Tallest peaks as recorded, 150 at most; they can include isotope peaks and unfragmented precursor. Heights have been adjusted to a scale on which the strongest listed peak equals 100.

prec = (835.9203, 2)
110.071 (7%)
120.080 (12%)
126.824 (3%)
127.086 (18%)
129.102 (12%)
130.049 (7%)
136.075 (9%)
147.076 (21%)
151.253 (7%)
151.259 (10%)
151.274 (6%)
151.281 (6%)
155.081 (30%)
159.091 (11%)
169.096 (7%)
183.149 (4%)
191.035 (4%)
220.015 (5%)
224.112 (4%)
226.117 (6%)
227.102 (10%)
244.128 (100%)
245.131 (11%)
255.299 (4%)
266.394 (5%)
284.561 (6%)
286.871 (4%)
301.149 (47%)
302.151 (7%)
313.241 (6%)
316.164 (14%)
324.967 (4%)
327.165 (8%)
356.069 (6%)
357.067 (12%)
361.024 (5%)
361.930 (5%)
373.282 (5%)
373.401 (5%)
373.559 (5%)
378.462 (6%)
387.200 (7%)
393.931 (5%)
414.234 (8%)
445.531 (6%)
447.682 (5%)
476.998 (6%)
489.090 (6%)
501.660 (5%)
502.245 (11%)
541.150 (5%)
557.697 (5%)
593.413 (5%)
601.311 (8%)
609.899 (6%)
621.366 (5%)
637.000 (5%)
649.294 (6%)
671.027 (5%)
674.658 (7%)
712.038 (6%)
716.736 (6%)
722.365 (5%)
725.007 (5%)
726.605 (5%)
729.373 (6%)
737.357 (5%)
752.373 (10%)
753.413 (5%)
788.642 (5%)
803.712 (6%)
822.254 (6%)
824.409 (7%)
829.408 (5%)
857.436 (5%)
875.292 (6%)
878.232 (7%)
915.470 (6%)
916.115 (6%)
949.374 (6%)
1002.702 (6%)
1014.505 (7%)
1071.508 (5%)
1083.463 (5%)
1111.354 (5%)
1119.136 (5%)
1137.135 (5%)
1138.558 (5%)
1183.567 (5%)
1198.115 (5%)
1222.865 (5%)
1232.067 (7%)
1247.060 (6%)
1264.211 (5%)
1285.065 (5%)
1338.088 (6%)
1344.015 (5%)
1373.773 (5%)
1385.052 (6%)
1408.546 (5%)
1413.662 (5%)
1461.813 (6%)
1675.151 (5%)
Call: APGTPAFWVSGWLGPQ (prob. 99%)
PTMs: none; Calculated mass: 1669.8253 Da; Mass error: +0.5 ppm; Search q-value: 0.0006; Protein: IgG receptor FcRn large subunit p51 (FCGRT, P55899); Protein positions: 41-56; Protein's organism: Homo sapiens; Order not shown by the fragments: A1-P2, P5-S10, G11-W12
Fragment ions: 120.08: Imm-F | 130.05: y1-NH3 | 147.08: y1 | 159.09: Imm-W | 169.10: b2 | 226.12: b3 | 227.10: y2-NH3 | 244.13: y2 | 245.13: y2 13C | 301.15: y3 | 302.15: y3 13C | 316.16: int. PAF | 327.17: b4 | 414.23: y4 | 502.25: int. PAFW | 601.31: int. PAFWV | 1014.51: b10

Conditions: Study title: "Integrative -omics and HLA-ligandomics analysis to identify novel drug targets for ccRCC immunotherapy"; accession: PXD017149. Material from Homo sapiens was analysed. Recorded for this sample: material: tumor tissue; clinical group: clear cell renal cell carcinoma; extract: HLA class II peptides (Tü39 and L243 immunoprecipitation). No protease was used to prepare these peptides. Instrument: LTQ Orbitrap, HCD.